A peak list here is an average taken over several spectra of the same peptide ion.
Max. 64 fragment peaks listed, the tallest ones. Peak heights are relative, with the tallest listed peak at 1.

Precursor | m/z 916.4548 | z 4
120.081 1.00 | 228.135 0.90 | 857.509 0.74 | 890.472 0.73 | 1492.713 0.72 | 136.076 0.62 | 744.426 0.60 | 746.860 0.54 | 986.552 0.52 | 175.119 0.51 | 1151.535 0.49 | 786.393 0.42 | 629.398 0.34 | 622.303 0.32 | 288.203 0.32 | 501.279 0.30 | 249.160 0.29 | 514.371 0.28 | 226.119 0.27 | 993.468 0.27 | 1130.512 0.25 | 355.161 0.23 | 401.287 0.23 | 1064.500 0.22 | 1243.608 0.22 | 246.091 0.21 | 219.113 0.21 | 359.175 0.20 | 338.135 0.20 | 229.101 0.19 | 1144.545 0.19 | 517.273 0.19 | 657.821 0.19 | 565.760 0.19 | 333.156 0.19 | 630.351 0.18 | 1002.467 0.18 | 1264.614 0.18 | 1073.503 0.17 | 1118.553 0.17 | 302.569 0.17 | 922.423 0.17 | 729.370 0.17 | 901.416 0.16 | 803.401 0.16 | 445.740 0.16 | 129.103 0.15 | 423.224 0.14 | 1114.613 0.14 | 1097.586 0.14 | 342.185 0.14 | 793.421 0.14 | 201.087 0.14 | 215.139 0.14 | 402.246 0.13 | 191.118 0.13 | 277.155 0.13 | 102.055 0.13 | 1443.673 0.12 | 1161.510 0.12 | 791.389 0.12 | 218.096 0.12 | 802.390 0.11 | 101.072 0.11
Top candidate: FANPQEGSVVFDDQIRGPIEFSN(+0.98)QELDDLIIR (confidence 60%); or FAN(+0.98)PQEGSVVFDDQIRGPIEFSNQELDDLIIR (confidence 30%)
The peaks do not settle the modification site.
Protein: Glutamate--tRNA ligase (gltX, P04805) | Location: 142-173
Annotated peaks, taking the likeliest candidate: 101.072 Q immonium, 102.055 E immonium, 120.081 F immonium, 175.119 y1, 191.118 a2, 219.113 b2, 288.203 y2, 333.156 b3, 355.161 int. PQE, 401.287 y3, 514.371 y4, 629.398 y5, 744.426 y6, 857.509 y7, 986.552 y8, 1097.586 y9-NH3, 1114.613 y9

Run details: The sample under study is from Escherichia coli. Fragmentation was carried out by HCD.